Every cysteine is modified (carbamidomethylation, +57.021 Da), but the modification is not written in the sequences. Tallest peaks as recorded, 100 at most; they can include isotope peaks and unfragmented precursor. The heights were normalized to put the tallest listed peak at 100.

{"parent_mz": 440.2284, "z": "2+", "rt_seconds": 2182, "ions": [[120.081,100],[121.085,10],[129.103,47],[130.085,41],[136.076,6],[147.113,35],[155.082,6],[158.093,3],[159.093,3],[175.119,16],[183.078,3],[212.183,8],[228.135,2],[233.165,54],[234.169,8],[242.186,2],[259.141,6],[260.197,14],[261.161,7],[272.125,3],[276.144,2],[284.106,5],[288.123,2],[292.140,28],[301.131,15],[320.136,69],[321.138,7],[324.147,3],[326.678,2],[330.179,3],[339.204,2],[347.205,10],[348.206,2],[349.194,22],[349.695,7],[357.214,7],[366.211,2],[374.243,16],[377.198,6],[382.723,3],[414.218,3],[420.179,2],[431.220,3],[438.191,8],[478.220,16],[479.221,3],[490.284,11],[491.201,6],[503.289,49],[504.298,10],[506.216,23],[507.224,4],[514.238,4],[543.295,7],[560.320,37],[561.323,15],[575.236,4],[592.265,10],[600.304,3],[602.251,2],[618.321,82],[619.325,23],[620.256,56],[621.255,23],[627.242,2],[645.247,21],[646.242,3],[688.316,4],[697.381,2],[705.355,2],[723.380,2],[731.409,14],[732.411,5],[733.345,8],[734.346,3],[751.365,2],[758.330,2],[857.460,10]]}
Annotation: 129.103: y1-H2O | 130.085: y1-NH3 | 147.113: y1 | 155.082: a2 | 159.093: W immonium | 183.078: b2 | 228.135: internal-NL | 242.186: y2-H2O | 260.197: y2 | 292.140: a3 | 301.131: internal-WN | 320.136: b3 | 321.138: b3 iso1 | 324.147: internal-HW | 349.194: y5++ | 349.695: y5++ iso1 | 357.214: y3-NH3 | 374.243: y3 | 414.218: internal-WNL | 431.220: parent-H2O++ | 438.191: internal-HWN | 478.220: a4 | 479.221: a4 iso1 | 506.216: b4 | 507.224: b4 iso1 | 543.295: y4-NH3 | 560.320: y4 | 561.323: y4 iso1 | 592.265: a5 | 602.251: b5-H2O | 620.256: b5 | 621.255: b5 iso1 | 697.381: y5 | 733.345: b6 | 734.346: b6 iso1
Possible sequences:
1. [Gln->pyro-Glu]-QAHWNLK [99%]
Modifications: cyclisation to pyroglutamate on the N-terminus | Chemical formula: C41H58N12O10 | Calculated monoisotopic mass: 878.4399 Da | Share of listed intensity explained: 51% | Precursor neutral mass: 878.442 Da | Residues whose order the peaks leave open: Q1-A2

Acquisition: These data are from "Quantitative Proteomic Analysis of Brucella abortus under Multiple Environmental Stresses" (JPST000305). The specimen is from Brucella abortus. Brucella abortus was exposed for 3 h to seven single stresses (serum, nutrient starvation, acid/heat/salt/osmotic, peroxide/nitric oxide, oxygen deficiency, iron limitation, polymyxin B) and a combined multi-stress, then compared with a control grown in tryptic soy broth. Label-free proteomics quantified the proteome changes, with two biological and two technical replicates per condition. Cells were washed, sonicated in lysis buffer, then proteins were reduced, alkylated and trypsin-digested in solution. Nano-LC C18, 195 min gradient, Q Exactive HF, data-dependent top-15 HCD, label-free quantification with Proteome Discoverer/SEQUEST. The sample: strain: 104-M; material: cells. Cleavage enzyme: trypsin.